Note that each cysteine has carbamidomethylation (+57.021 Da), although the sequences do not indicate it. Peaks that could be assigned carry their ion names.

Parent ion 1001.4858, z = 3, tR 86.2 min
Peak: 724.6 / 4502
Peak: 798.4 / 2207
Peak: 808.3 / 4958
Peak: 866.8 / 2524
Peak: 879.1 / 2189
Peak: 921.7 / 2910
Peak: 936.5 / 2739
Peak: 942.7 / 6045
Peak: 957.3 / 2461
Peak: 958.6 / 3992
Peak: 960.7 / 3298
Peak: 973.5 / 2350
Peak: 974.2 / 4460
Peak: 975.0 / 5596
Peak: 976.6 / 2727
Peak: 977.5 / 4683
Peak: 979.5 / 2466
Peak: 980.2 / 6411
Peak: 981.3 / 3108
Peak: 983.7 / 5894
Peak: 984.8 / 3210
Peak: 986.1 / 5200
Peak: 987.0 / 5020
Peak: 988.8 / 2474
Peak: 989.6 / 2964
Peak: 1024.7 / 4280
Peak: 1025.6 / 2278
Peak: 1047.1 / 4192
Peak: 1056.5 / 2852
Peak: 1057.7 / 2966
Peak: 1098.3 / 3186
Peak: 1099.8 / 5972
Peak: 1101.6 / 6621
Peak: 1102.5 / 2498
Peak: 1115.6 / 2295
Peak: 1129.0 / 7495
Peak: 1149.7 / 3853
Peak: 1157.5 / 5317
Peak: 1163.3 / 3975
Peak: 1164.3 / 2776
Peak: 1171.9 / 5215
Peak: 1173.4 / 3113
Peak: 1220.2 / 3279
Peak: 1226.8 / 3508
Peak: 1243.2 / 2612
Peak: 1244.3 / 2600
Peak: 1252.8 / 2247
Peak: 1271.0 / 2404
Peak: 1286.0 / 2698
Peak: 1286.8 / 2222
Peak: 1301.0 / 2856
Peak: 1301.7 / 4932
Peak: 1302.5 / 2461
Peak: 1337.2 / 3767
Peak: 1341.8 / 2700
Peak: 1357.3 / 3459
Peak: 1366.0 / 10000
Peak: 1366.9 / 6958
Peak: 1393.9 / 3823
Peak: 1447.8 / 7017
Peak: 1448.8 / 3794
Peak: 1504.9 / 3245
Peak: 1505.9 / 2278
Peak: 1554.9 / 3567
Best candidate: unassigned
Neutral mass: 3001.436 Da

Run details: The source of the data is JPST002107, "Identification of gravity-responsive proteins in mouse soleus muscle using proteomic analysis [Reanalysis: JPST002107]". The analysed material came from Mus musculus. Digestion was done with trypsin. Recorded with CID fragmentation (instrument: LTQ Orbitrap Elite). The fragment scans are low resolution (about ±0.5 m/z).